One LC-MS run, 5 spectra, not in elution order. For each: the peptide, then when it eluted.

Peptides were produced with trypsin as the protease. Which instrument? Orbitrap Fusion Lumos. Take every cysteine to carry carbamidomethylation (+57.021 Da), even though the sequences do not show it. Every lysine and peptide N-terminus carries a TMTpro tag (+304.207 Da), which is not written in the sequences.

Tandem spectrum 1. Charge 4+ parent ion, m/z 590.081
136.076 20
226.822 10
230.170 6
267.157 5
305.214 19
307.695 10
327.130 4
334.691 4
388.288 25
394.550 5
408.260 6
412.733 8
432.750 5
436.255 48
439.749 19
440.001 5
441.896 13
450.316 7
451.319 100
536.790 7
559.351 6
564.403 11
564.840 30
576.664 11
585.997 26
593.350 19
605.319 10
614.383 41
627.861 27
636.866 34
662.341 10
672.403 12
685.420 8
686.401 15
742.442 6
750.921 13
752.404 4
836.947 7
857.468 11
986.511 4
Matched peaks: y1 +K 451.319; y2 +Y 614.383; y2 2+ 307.695; y3 +A 685.420; y4 +G 742.442; y5 +N[Deamidated] 857.468; y6 +E 986.511; b1 +M 436.255; b4 2+ +PYK 564.840; b5 2+ +G 593.350; b6 2+ +S 636.866; b7 2+ +V 686.401; b8 2+ +E 750.921; b10 2+ +N[Deamidated]G 836.947; b6-H2O 2+ 627.861; a1 408.260; Y immonium 136.076; intact tag 305.214
Proposed sequence: MPYKGSVEN[Deamidated]GAYK (99%)
tR = 57.5 min

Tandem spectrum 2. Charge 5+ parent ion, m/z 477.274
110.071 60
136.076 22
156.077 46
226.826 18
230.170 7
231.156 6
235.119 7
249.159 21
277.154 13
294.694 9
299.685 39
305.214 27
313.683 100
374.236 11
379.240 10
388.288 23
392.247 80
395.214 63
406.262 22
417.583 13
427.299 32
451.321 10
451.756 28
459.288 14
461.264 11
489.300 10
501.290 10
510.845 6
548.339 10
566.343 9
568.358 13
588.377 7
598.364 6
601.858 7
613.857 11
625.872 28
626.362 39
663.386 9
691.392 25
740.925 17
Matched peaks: y1 +H 156.077; y2 +K 588.377; y2 2+ 294.694; y3 2+ +K 510.845; y4 2+ +D 568.358; y4 3+ 379.240; y5 2+ +N[Deamidated] 625.872; y5 3+ 417.583; y6 2+ +M 691.392; y6 3+ 461.264; y7 2+ +V 740.925; b1 +S 392.247; b2 +P 489.300; b3 +H 626.362; b3 2+ 313.683; b4 2+ +Y 395.214; b5 2+ +I 451.756; b6 2+ +V 501.290; a3 598.364; internal PH 235.119; internal YI-CO 249.159; internal YI 277.154; internal DK 548.339; H immonium 110.071; Y immonium 136.076; intact tag 305.214
Proposed sequence: SPHYIVMN[Deamidated]DKKH (99%)
tR = 48.7 min

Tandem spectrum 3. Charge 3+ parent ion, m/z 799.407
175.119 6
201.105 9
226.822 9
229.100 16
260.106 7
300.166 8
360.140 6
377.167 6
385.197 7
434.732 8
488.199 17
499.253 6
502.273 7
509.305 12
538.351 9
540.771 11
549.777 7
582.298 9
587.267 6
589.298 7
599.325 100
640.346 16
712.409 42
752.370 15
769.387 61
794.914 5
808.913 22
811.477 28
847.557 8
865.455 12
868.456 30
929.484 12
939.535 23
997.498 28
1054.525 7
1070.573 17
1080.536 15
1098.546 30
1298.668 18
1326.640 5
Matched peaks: y1 +R 175.119; y6 502.273; y7 +P 599.325; y7 2+ 300.166; y8 +I 712.409; y9 +V 811.477; y10 +Q 939.535; y11 +M 1070.573; y13 +PM 1298.668; b2 +GF 509.305; b3 +M 640.346; b4 +E 769.387; b5 +V 868.456; b6 +E 997.498; b7 +T 1098.546; b9 +PM 1326.640; y7-NH3 582.298; b7-H2O 1080.536; internal PM-CO 201.105; internal PM 229.100; internal MQ 260.106; internal PMM 360.140; internal PMMQ 488.199; internal PMMQV 587.267
Proposed sequence: GFMEVETPMMQVIPGGAAAR (99%)
tR = 85.8 min

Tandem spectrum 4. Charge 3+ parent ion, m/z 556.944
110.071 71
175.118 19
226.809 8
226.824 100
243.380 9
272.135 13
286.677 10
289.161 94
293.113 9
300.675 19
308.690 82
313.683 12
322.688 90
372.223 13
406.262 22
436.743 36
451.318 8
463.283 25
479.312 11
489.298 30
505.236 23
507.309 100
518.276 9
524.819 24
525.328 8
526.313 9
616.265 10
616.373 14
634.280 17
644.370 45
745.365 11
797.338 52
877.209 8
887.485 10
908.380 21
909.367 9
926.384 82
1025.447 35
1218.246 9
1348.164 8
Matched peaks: y1 +R 175.118; y2 +N 289.161; y4 +TD 505.236; y5 +E 634.280; y6 +Y 797.338; y7 +E 926.384; y8 +V 1025.447; b1 +T 406.262; b2 +T 507.309; b3 +H 644.370; b3 2+ 322.688; b4 2+ +V 372.223; b5 2+ +E 436.743; b6 2+ +Y 518.276; y2-NH3 272.135; y5-H2O 616.265; y7-H2O 908.380; y7-NH3 909.367; b2-H2O 489.298; b3-H2O 2+ 313.683; a2 479.312; a3 616.373; internal EY 293.113; H immonium 110.071
Proposed sequence: TTHVEYETDNR (99%)
tR = 31.1 min

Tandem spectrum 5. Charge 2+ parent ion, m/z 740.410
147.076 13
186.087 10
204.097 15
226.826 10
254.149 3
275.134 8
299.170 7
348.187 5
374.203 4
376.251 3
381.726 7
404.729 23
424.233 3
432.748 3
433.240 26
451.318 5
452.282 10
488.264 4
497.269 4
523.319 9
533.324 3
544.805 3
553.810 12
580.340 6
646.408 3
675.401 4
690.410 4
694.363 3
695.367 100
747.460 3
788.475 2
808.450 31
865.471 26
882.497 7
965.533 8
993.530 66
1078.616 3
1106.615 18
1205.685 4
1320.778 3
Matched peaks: y1 +Q 147.076; y2 +G 204.097; y3 +A 275.134; y4 +V 374.203; b1 +F 452.282; b2 +A 523.319; b3 +G 580.340; b4 +D 695.367; b5 +L 808.450; b6 +G 865.471; b7 +Q 993.530; b8 +L 1106.615; b9 +V 1205.685; y2-H2O 186.087; a7 965.533; a8 1078.616; internal LGQ 299.170
Proposed sequence: FAGDLGQLVAGQ (99%)
tR = 83.6 min